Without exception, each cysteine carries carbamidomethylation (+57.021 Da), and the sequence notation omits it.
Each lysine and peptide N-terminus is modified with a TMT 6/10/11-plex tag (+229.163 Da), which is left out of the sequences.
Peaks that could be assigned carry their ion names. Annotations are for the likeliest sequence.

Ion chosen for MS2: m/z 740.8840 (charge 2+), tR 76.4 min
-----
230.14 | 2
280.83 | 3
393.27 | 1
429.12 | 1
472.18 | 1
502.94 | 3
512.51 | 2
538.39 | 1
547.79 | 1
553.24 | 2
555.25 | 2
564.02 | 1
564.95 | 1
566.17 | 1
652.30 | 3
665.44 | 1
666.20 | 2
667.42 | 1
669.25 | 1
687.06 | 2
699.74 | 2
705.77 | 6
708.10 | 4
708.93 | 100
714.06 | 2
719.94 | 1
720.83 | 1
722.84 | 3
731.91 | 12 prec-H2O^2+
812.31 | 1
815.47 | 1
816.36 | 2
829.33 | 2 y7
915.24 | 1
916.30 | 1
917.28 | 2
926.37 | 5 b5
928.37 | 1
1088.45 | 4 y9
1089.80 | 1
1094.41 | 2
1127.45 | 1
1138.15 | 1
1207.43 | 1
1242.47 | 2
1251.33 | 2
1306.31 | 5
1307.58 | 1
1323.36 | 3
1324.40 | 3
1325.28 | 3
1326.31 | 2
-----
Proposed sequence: YCVCNPALVR
Certainty: high
Calculated monoisotopic mass: 1479.7529 Da
Error: +0.3 ppm
Intensity explained: 11%
Bonds covered: 3 of 9
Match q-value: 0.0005

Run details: Organisms in this study: Homo sapiens and Mus musculus. The study asks how loss or mutation of the proteasome shuttle UBQLN2, linked to familial ALS/FTD, changes the proteome of mouse neural tissue. This dataset is one TMT10-plex of hippocampus from Ubqln2 knockout and wild-type littermate male mice. It was split into 12 high-pH reversed-phase fractions, each analysed by SPS-MS3. Sample details: material: hippocampus; tmt channels: Ubqln2 knockout and wild type littermates mixed; method: TMT10-plex SPS-MS3, Orbitrap Fusion; fraction: 8. The protein sample was treated with trypsin for digestion. Dissociation method: CID. The fragment scans are low resolution (about ±0.5 m/z).